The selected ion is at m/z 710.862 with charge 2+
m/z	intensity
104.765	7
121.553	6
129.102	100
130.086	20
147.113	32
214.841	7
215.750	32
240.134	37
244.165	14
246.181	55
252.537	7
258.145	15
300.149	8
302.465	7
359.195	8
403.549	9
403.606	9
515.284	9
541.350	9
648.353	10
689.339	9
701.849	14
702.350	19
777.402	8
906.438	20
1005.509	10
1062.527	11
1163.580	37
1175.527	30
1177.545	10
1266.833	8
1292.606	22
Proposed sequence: KETGVEESLSDVK [99%]
Modified residues: none
Formula: C59H101N15O25
Monoisotopic mass: 1419.7093 Da
Intensity explained: 76%
Bonds covered: 9 of 12
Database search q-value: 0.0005
From protein: Synaptonemal complex protein ZIP1 (ZIP1, P31111)
Taxon: Saccharomyces cerevisiae
Observed mass: 1419.709 Da
Fragment assignments: y1+ (147.113) | y2+ (246.181) | y6+ (648.353) | y7+ (777.402) | y8+ (906.438) | y9+ (1005.509) | y10+ (1062.527) | y11+ (1163.580) | y12+ (1292.606) | b2+ (258.145) | b3+ (359.195) | b5+ (515.284) | b11+ (1175.527) | y1-H2O+ (129.102) | y1-NH3+ (130.086) | b2-H2O+ (240.134) | precursor-H2O++ (701.849) | precursor-NH3++ (702.350)

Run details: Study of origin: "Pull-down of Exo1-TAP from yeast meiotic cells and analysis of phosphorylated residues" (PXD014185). Taxonomy: Saccharomyces cerevisiae. The sample: strain: VBD2070; material: meiotic cells; genotype: ndt80 deletion, Exo1-TAP, inducible CDC5; treatment: CDC5 induction; time: 8 h 15 min in meiosis (1 h 15 min after CDC5 induction); medium: sporulation medium; extract: Exo1-TAP pull-down, excised gel band. Proteolysis was carried out with trypsin. Note that the data were acquired on Q Exactive HF-X with HCD fragmentation.